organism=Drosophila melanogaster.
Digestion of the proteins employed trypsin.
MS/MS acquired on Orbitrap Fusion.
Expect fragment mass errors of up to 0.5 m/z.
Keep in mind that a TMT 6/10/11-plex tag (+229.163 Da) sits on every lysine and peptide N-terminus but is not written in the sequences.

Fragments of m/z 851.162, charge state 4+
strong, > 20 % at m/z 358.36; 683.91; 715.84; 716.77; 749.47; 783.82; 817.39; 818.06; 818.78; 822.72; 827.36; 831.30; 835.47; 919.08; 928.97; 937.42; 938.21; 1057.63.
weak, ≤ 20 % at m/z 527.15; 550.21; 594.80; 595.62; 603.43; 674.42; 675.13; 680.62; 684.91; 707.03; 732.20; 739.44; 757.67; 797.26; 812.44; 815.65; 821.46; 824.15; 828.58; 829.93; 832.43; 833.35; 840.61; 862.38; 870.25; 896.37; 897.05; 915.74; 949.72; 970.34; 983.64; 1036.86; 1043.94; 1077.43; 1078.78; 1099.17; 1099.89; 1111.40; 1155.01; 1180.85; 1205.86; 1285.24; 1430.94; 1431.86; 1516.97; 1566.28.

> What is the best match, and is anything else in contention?
* QPPQHPQGPGIQAPQT[+79.9663]PQQQQFM[+15.9949]QHSR (0.99)

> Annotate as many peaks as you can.
* 715.84 = y11^2
* 937.42 = b16-98^2
* 817.39 = b5
* 783.82 = b13^2
* 919.08 = y14^2
* 358.36 = b1
* 949.72 = y7
* 870.25 = y14-98^2 or y13^2
* 680.62 = b4
* 757.67 = y12-98^2
* 896.37 = b15^2
* 821.46 = y6
* 1205.86 = y9
* 1430.94 = y11
* 603.43 = y9^2
* 1431.86 = y11 13C
* 674.42 = y5
* 1099.17 = b18^2
* 1180.85 = y20^2
* 1099.89 = b8

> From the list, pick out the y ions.
y5, y6, y7, y9, y11, y14 and y20.

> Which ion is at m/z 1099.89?
The ion at m/z 1099.89 is b8, corresponding to the first 8 residues (QPPQHPQG), charge 1+.